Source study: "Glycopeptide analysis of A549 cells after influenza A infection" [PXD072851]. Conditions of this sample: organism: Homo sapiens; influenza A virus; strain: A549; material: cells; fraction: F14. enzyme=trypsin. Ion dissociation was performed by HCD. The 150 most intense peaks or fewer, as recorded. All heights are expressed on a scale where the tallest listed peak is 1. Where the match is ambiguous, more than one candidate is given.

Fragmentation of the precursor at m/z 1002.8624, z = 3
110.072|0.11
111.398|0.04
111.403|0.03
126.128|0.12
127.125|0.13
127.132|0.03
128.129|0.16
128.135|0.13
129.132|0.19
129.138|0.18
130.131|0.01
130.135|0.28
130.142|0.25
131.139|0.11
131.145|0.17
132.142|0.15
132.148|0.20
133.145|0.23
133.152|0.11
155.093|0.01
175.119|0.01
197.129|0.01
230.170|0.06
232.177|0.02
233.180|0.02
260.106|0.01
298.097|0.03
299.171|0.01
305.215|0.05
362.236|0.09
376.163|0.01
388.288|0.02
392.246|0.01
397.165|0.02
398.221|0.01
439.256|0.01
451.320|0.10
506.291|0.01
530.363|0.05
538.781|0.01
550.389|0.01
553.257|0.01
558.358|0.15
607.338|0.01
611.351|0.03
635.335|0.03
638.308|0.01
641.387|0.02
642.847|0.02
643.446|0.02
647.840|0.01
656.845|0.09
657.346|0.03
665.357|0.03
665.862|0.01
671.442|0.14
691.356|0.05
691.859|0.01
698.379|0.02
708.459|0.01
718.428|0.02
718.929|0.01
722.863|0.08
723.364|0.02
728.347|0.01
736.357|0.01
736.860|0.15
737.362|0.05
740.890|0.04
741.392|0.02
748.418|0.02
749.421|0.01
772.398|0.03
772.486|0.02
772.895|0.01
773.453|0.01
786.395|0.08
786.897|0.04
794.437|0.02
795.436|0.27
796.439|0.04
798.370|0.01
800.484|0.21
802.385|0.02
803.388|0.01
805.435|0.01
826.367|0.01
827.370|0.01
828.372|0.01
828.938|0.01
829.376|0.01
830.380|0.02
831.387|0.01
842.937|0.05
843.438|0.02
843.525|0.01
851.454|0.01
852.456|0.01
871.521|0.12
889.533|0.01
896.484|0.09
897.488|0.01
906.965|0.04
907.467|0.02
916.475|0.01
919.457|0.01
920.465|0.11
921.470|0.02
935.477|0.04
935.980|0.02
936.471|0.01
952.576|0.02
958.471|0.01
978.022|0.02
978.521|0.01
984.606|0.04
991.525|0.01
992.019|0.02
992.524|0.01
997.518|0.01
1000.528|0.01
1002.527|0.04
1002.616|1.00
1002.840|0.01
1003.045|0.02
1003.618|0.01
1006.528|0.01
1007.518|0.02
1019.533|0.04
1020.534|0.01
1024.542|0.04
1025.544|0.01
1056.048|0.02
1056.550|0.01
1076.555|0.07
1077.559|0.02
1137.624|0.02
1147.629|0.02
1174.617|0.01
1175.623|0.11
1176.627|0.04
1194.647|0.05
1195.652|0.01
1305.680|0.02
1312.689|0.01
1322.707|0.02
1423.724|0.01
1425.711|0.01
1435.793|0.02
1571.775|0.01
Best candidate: (tmtpro)-SNELGDVGVHC(cam)VLQGLQTPSC(cam)K(tmtpro)
Estimated probability: 99%
Modifications: a TMTpro tag on the N-terminus, carbamidomethylation on C11, carbamidomethylation on C21 and a TMTpro tag on K22 | Chemical formula: C115[13C]14H214N32[15N]4O41S2 | Share of listed intensity explained: 62% | Bond coverage: 21 of 21 | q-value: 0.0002 | From protein: Ribonuclease inhibitor (RNH1, P13489) | Taxon: Homo sapiens | Observed mass: 3005.565 Da | Order taken from the database: none
Peak labels:
H immonium 110.072
reporter ion 126.128
reporter ion 127.125
reporter ion 127.132
reporter ion 128.129
reporter ion 128.135
reporter ion 129.132
reporter ion 129.138
reporter ion 130.131
reporter ion 130.135
reporter ion 130.142
reporter ion 131.139
reporter ion 131.145
reporter ion 132.142
reporter ion 132.148
reporter ion 133.145
reporter ion 133.152
internal-C(cam)V 260.106
internal-HC(cam) 298.097
internal-LQG 299.171
whole tag 305.215
b1+ 392.246
internal-VHC(cam) 397.165
y4++ 398.221
y1+ 451.320
b2+ 506.291
a3+ 607.338
y2+ 611.351
b3+ 635.335
b10-H2O++ 647.840
b10++ 656.845
b10++ isotope 657.346
y3+ 698.379
b11-NH3++ 728.347
b11++ 736.860
b11++ isotope 737.362
b4+ 748.418
b4+ isotope 749.421
b12++ 786.395
b12++ isotope 786.897
y4+ 795.436
y4+ isotope 796.439
b5+ 805.435
b13++ 842.937
b13++ isotope 843.438
y5+ 896.484
y5+ isotope 897.488
b14++ 906.965
b14++ isotope 907.467
y13++ 916.475
b6+ 920.465
b6+ isotope 921.470
b15++ 935.477
b15++ isotope 935.980
b16++ 992.019
b16++ isotope 992.524
y6-H2O+ 1006.528
y6-NH3+ 1007.518
b7+ 1019.533
b7+ isotope 1020.534
y6+ 1024.542
y6+ isotope 1025.544
b17++ 1056.048
b17++ isotope 1056.550
b8+ 1076.555
b8+ isotope 1077.559
y7+ 1137.624
a9+ 1147.629
b9+ 1175.623
b9+ isotope 1176.627
y8+ 1194.647
y8+ isotope 1195.652
y9-NH3+ 1305.680
b10+ 1312.689
y9+ 1322.707
y10+ 1435.793
b12+ 1571.775